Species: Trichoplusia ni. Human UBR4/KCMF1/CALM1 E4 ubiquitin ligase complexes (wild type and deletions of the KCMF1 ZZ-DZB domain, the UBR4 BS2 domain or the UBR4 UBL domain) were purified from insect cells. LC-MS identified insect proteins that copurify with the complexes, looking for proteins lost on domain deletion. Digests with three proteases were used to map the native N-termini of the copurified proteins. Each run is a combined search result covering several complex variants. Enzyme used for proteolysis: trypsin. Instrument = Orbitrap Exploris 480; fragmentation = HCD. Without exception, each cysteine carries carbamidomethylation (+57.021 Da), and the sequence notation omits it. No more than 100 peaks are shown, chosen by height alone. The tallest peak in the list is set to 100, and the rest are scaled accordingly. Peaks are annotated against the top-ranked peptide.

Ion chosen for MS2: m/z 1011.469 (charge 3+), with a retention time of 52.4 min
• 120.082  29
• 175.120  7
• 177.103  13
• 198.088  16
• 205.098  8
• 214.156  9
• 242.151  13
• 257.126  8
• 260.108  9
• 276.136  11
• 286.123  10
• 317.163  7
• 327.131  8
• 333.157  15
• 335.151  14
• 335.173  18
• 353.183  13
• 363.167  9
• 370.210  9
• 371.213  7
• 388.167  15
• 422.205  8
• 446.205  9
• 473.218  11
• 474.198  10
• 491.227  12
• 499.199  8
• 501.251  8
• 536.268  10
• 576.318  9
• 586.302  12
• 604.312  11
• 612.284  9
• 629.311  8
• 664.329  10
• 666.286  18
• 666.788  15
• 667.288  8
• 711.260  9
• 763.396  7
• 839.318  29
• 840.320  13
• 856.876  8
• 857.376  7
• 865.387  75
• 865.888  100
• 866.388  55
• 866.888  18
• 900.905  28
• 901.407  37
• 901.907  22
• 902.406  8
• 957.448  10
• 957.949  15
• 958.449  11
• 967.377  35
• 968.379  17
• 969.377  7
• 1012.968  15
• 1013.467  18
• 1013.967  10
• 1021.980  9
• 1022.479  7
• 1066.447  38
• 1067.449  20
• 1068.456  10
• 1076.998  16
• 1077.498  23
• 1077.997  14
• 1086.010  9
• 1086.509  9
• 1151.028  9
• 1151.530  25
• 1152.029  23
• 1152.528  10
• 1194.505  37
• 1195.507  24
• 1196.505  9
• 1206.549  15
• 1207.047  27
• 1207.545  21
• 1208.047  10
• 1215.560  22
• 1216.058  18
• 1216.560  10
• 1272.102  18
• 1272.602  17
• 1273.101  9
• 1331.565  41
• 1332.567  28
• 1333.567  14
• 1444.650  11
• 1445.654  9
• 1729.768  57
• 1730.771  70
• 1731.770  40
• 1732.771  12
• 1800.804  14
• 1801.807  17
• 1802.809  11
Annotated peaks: 120.082: imm(F) | 175.120: y_1 | 177.103: int(GF-CO) | 198.088: b_3-H2O | 205.098: int(GF) | 214.156: int(QI-CO) | 242.151: int(QI) | 257.126: int(QQ) | 260.108: int(QM) | 276.136: int(FQ) | 286.123: int(PGM) | 333.157: int(GFQ) | 335.151: y_2 | 335.173: a_4 | 363.167: b_4 | 370.210: int(QIQ) | 388.167: int(QMQ) | 473.218: b_5-H2O | 474.198: b_5-NH3 | 491.227: b_5 | 501.251: int(QIQM) | 536.268: int(PGMIH) | 576.318: a_6 | 586.302: b_6-H2O | 604.312: b_6 | 664.329: int(PGMIHQ) | 666.286: y_11^2+ | 666.788: y_11^2+ isotope | 667.288: y_11^2+ 2nd isotope | 711.260: y_5 | 839.318: y_7 | 840.320: y_7 isotope | 856.876: y_15-NH3^2+ | 857.376: y_15-NH3^2+ isotope | 865.387: y_15^2+ | 865.888: y_15^2+ isotope | 866.388: y_15^2+ 2nd isotope | 866.888: y_15^2+ 3rd isotope | 900.905: y_16^2+ | 901.407: y_16^2+ isotope | 901.907: y_16^2+ 2nd isotope | 902.406: y_16^2+ 3rd isotope | 957.448: y_17^2+ | 957.949: y_17^2+ isotope | 958.449: y_17^2+ 2nd isotope | 967.377: y_8 | 968.379: y_8 isotope | 969.377: y_8 2nd isotope | 1066.447: y_9 | 1067.449: y_9 isotope | 1068.456: y_9 2nd isotope | 1076.998: y_19-NH3^2+ | 1077.498: y_19-NH3^2+ isotope | 1077.997: y_19-NH3^2+ 2nd isotope | 1151.028: y_20^2+ | 1151.530: y_20^2+ isotope | 1152.029: y_20^2+ 2nd isotope | 1152.528: y_20^2+ 3rd isotope | 1194.505: y_10 | 1195.507: y_10 isotope | 1196.505: y_10 2nd isotope | 1206.549: y_21-NH3^2+ | 1207.047: y_21-NH3^2+ isotope | 1207.545: y_21-NH3^2+ 2nd isotope | 1208.047: y_21-NH3^2+ 3rd isotope | 1331.565: y_11 | 1332.567: y_11 isotope | 1333.567: y_11 2nd isotope | 1444.650: y_12 | 1445.654: y_12 isotope | 1729.768: y_15 | 1730.771: y_15 isotope | 1731.770: y_15 2nd isotope | 1732.771: y_15 3rd isotope | 1800.804: y_16 | 1801.807: y_16 isotope | 1802.809: y_16 2nd isotope
Candidate: GTGFQIQMQQLAPGMIHQVQGACSECR
Est. probability: 99%
Other contenders: n/a
Monoisotopic mass: 3031.3885 Da; Matched intensity: 86%; Protein match: DnaJ homolog subfamily A member 1 (LOC113500490, A0A7E5W8U8); Taxon: Trichoplusia ni; Residues whose order the peaks leave open: G1-F4, M8-Q10, P13-M15, G21-A22, C23-E25